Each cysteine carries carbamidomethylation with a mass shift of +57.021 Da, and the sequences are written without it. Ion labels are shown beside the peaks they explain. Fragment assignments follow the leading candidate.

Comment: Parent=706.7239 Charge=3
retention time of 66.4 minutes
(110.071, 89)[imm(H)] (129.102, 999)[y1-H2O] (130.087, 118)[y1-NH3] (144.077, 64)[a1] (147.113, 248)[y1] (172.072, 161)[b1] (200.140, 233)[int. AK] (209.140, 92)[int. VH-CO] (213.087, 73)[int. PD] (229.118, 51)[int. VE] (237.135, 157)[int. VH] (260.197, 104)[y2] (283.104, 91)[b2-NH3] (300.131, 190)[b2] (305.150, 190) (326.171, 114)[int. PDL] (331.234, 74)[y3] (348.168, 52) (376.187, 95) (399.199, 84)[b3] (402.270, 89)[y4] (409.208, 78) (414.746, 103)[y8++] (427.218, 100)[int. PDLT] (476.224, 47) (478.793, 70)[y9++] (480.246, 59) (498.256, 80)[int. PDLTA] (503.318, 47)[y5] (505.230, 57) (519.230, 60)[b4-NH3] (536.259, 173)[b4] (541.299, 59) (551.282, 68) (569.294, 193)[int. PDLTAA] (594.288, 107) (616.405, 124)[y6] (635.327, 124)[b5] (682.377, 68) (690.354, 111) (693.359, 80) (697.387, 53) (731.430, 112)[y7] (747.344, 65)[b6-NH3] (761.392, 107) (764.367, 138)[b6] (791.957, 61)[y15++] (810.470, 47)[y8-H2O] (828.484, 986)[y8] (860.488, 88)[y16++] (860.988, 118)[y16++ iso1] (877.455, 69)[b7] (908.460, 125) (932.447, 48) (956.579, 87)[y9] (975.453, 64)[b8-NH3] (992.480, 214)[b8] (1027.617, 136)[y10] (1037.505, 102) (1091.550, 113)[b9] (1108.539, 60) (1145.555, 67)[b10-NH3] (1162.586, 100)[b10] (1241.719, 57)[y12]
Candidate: [Carbamyl]-QQVHVELDVAKPDLTAALK (confidence 99%)
Mods: carbamylation on the N-terminus; Intensity explained: 81%; Bond coverage: 18 of 18; Protein: Glial fibrillary acidic protein (GFAP, P14136); Residues: 218-236; Taxon: Homo sapiens; Measured neutral mass: 2117.150 Da; Order not fixed by the main ion series: none

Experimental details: The origin of the sample is Homo sapiens. Sample details: clinical group: histologically normal; time: adult; material: spinal cord; extract: basic reversed-phase peptide fractionation; method: basic reversed-phase fractionation, LTQ Orbitrap Elite; fraction: 13. Cleavage enzyme: trypsin. Fragmentation by HCD.